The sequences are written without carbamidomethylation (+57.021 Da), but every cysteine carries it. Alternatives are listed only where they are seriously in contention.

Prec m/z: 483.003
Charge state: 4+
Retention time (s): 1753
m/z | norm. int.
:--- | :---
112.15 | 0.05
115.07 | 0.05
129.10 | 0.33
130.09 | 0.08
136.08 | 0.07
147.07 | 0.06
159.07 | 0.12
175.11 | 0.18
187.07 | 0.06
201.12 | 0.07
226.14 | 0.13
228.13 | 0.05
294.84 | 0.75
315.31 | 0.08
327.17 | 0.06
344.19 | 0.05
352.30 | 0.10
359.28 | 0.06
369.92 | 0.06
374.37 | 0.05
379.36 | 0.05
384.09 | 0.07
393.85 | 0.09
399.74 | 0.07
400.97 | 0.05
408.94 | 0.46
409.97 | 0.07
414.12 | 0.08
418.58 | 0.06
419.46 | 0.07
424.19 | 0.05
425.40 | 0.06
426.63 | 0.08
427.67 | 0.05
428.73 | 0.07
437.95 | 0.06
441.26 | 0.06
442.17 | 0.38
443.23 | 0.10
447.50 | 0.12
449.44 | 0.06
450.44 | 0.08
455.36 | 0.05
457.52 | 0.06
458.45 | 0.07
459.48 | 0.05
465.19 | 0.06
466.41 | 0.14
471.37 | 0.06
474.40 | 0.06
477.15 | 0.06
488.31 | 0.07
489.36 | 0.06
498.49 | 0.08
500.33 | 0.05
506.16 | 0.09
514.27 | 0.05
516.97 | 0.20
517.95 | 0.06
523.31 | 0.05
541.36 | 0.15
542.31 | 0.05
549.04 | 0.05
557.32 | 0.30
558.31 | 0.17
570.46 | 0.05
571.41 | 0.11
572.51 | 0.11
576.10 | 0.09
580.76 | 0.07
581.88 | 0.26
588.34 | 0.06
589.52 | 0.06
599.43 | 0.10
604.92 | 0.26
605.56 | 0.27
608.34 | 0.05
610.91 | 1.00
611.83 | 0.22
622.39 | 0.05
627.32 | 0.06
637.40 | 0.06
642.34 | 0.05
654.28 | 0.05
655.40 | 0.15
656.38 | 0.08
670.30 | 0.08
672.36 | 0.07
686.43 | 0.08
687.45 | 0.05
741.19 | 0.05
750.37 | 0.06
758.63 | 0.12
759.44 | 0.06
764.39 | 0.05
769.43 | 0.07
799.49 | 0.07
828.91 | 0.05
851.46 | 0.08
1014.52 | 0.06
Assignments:
mz,ion
159.07,a2
175.11,y1
187.07,b2
294.84,y5^2
352.30,y6^2
408.94,y7^2
414.12,b4
466.41,y8^2
506.16,y14^3
516.97,y9^2
557.32,b11^2
571.41,y5-17
581.88,y16^3
588.34,y5
604.92,b12-18^2 or y17-18^3
610.91,y17^3
655.40,b7
656.38,b7 13C
758.63,y14^2
769.43,b8
Candidate peptides:
  VSARPSGNQTDLDGSLRR, 0.99
PTMs: none; Theoretical neutral mass: 1927.9824 Da; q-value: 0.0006; Protein match: Leiomodin-3 (Lmod3, E9QA62); Protein positions: 241-258; Organism: Mus musculus

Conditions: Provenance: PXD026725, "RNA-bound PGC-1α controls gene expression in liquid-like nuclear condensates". Organism of origin: Mus musculus. The peptides come from proteins digested with trypsin. MS2 resolution: low (0.5 m/z tolerance).